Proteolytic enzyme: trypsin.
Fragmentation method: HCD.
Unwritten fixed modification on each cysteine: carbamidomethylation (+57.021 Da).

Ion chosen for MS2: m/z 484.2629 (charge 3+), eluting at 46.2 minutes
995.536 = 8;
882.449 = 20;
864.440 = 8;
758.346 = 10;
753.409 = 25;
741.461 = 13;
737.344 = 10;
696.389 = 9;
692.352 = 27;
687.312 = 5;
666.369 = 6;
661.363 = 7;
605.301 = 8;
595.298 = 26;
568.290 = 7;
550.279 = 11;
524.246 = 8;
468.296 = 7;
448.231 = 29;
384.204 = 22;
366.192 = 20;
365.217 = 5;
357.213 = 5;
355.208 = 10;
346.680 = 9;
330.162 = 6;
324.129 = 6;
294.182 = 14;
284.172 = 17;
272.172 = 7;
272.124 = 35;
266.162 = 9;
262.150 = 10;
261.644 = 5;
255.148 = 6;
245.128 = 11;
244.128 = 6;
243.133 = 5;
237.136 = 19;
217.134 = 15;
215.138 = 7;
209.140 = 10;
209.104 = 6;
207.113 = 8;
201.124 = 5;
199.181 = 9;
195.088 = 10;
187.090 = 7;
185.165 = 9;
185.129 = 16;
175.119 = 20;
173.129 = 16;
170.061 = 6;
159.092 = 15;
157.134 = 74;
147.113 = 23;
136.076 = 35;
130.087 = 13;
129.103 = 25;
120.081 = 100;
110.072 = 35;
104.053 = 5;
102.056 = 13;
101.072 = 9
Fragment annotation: immonium E (102.056), immonium M (104.053), immonium H (110.072), y1-18 (129.103), y1-17 (130.087), y1 (147.113), a2 (157.134), b2 (185.129), y2-18 (266.162), internal GDV (272.124), y2 (284.172), y3 (355.208), y4 (468.296), internal PMLAH (550.279), y6 (696.389), y7 (753.409), y8-18 (864.440), y8 (882.449), y9 (995.536)
Proposed peptide: AIGDVIEGPMLAHK, near certain
Calculated mass: 1449.7650 Da
Precursor error: +1.3 ppm
Observed mass: 1449.767 Da
Residues whose order the peaks leave open: A1-I2, G3-V5, P9-M10